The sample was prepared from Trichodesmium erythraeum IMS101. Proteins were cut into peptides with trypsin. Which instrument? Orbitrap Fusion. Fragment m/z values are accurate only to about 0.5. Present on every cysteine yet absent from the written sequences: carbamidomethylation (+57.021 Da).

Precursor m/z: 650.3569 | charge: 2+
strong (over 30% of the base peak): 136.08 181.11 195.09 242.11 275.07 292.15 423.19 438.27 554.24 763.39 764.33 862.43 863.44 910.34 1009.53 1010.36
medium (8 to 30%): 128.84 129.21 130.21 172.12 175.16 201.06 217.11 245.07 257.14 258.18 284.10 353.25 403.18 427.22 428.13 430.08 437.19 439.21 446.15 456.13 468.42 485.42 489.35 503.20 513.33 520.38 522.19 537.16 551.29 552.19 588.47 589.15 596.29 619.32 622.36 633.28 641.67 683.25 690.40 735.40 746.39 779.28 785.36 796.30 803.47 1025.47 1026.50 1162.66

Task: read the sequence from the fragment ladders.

The precursor sits at m/z 650.3569 with charge 2+, so the neutral mass is 1298.699 Da.

y ions read from the C-terminal end; the starting point is water plus a proton (19.018):
y2 275.07: +256.05 = possibly K/Q + K/Q
y3 438.27: +163.20 = Y
y4 537.16: +98.89 = V
y ion 1162.66: +625.50 = a gap, not read here
MH+ minus the last y ion: 137.05 = H

b-ion series, N-terminus onward, starting at 1.007 (a proton):
b2 195.09: +194.08 = a gap that may be G + H, or P + P (this step gives no order)
b4 423.19: +228.10 = a gap that may be D + L/I, or E + V, or M + P, or N + N (this step gives no order)
b5 551.29: +128.10 = K/Q
b7 763.39: +212.10 = a gap that may be D + P, or L/I + V (this step gives no order)
b8 862.43: +99.04 = V
b9 1025.47: +163.04 = Y
What remains between the final b ion and the whole peptide (MH+, less water)? 256.23 = possibly K/Q + K/Q

The complement of y 1162.66 lies 57.04 from b 195.09: G

What the steps support is HG[228.10 Da](K/Q)[212.10 Da]VY[256.05 Da]; they leave the rest open.

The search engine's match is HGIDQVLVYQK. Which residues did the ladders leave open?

228.10: ID, 228.111 by calculation
212.10: VL, 212.152 by calculation
256.05: QK, 256.154 by calculation
Peptide mass: 1298.698 Da (calculated).

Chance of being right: 99%
Fragment ions:
imm(Y)	136.08
b2	195.09
y2-H2O	257.14
y2-NH3	258.18
y2	275.07
b4	423.19
y3	438.27
y4	537.16
b5	551.29
a6	622.36
b6-NH3	633.28
a7	735.40
b7-NH3	746.39
b7	763.39
b7 isotope	764.33
b8	862.43
b8 isotope	863.44
b9	1025.47
y10	1162.66